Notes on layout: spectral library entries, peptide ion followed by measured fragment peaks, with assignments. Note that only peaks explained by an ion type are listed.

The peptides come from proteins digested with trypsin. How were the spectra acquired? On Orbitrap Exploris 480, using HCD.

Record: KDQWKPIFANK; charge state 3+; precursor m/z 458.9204
120.080=0.10 <immonium F>, 129.102=1.00 <y1-18>, 130.086=0.08 <y1-17>, 147.112=0.10 <y1>, 159.091=0.11 <immonium W>, 183.149=0.21 <PI-28 internal>
191.117=0.03 <FA-28 internal>, 211.144=0.14 <PI internal>, 219.113=0.04 <FA internal>, 226.118=0.14 <b2-18>, 227.102=0.04 <b2-17>, 243.144=0.03 <y2-18>
244.093=0.12 <DQ internal>, 244.129=0.12 <b2>, 261.156=0.14 <y2>, 315.182=0.04 <WK internal>, 332.192=0.11 <y3>, 333.155=0.02 <FAN internal>
345.202=0.12 <y6^2+>, 354.176=0.02 <b3-18>, 355.160=0.12 <b3-17>, 358.212=0.07 <PIF internal>, 372.187=0.05 <b3>, 383.697=0.02 <b6-17^2+>
392.210=0.03 <b6^2+>, 429.248=0.06 <PIFA internal>, 430.171=0.03 <DQW internal>, 453.247=0.02 <parent-17^3+>, 479.260=0.25 <y4>, 530.270=0.07 <a4>
540.252=0.02 <b4-18>, 541.239=0.05 <b4-17>, 543.291=0.02 <PIFAN internal>, 558.264=0.06 <b4>, 592.344=0.09 <y5>, 623.832=0.02 <y10^2+>
669.334=0.02 <b5-17>, 672.372=0.04 <y6-17>, 686.361=0.07 <b5>, 689.397=0.30 <y6>, 817.493=0.03 <y7>, 1003.572=0.02 <y8>
Confidence: 0.99

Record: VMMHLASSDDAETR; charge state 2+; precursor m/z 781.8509
110.071=0.56 <immonium H>, 175.119=0.30 <y1>, 203.121=0.14 <a2>, 231.115=0.16 <b2>, 276.167=0.17 <y2>, 471.220=0.21 <a4>
476.244=0.15 <y4>, 499.215=0.24 <b4>, 584.304=0.08 <a5>, 591.272=0.14 <y5>, 601.274=0.35 <y11^2+>, 612.297=0.21 <b5>
666.796=0.14 <y12^2+>, 683.338=0.11 <b6>, 732.315=0.10 <y13^2+>, 793.329=0.14 <y7>, 880.362=0.35 <y8>, 951.400=1.00 <y9>
1064.483=0.73 <y10>, 1201.536=0.20 <y11>, 1332.589=0.11 <y12>
Confidence: 0.99

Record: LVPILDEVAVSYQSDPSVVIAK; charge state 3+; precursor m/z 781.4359
129.102=0.06 <y1-18>, 130.086=0.04 <y1-17>, 136.075=1.00 <immonium Y>, 147.112=0.08 <y1>, 183.149=0.22 <PI-28 internal>, 185.165=0.64 <a2>
211.144=0.19 <PI internal>, 213.159=0.27 <b2>, 218.149=0.17 <y2>, 223.107=0.29 <SY-28 internal>, 251.102=0.15 <SY internal>, 284.160=0.06 <PSV internal>
292.129=0.13 <YQ internal>, 324.228=0.12 <PIL internal>, 331.124=0.06 <QSD internal>, 331.233=0.17 <y3>, 344.145=0.05 <DEV internal>, 357.231=0.12 <y7^2+>
358.161=0.04 <LDE internal>, 379.160=0.11 <SYQ internal>, 383.229=0.15 <PSVV internal>, 415.181=0.09 <DEVA internal>, 430.302=0.19 <y4>, 439.254=0.30 <PILD internal>
457.229=0.06 <LDEV internal>, 496.312=0.06 <PSVVI internal>, 513.283=0.10 <y10-18^2+>, 522.290=0.06 <y10^2+>, 529.370=0.05 <y5>, 567.349=0.04 <PSVVIA internal>
568.297=0.32 <PILDE internal>, 616.403=0.06 <y6>, 667.365=0.41 <PILDEV internal>, 713.455=0.88 <y7>, 828.481=0.25 <y8>, 879.520=0.07 <b8>
915.512=0.78 <y9>, 950.554=0.10 <b9>, 1025.562=0.05 <y10-18>, 1026.544=0.20 <y10-17>, 1043.571=0.30 <y10>, 1206.633=0.13 <y11>
1293.665=0.24 <y12>, 1392.740=0.08 <y13>, 1463.767=0.07 <y14>
Confidence: 0.99

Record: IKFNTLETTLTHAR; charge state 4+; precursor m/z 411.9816
110.071=0.07 <immonium H>, 120.081=0.19 <immonium F>, 175.108=0.11 <TT-28 internal>, 175.119=0.19 <y1>, 185.092=0.14 <TT-18 internal>, 187.144=0.25 <TL-28 internal>
192.111=0.07 <y3^2+>, 203.102=0.20 <TT internal>, 213.087=0.11 <ET-18 internal>, 215.139=0.14 <TL internal>, 231.098=0.06 <ET internal>, 239.114=0.05 <TH internal>
242.186=0.07 <b2>, 242.635=0.12 <y4^2+>, 246.156=0.21 <y2>, 262.119=0.08 <FN internal>, 293.672=0.06 <b5-18^2+>, 299.177=0.16 <y5^2+>
302.676=0.05 <b5^2+>, 340.695=0.10 <y6-18^2+>, 345.156=0.05 <FNT-18 internal>, 349.701=0.15 <y6^2+>, 363.167=0.06 <FNT internal>, 366.188=0.05 <y3-17>
383.214=0.42 <y3>, 391.219=0.05 <y7-18^2+>, 400.224=0.15 <y7^2+>, 455.740=0.28 <y8-18^2+>, 464.745=0.04 <y8^2+>, 484.262=1.00 <y4>
491.261=0.06 <KFNT internal>, 576.351=0.07 <a5>, 586.333=0.14 <b5-18>, 587.324=0.05 <b5-17>, 597.347=0.49 <y5>, 604.345=0.14 <b5>
698.394=0.43 <y6>, 799.438=0.16 <y7>, 910.474=0.04 <y8-18>, 928.480=0.05 <y8>
Confidence: 0.98